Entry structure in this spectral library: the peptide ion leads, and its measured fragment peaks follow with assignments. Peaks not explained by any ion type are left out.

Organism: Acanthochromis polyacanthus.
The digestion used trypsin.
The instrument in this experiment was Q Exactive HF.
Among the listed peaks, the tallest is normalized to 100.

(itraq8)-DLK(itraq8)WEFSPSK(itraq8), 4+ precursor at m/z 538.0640
102.055:22 "immonium E"
159.092:88 "immonium W"
305.210:49 "tag ion"
318.204:19 "y3++"
420.237:53 "b1"
451.316:100 "y1"
483.314:48 "b3++"
533.323:19 "b2"
635.401:47 "y3"
640.875:14 "b5++"
722.435:16 "y4"
Conf.: confident, 99%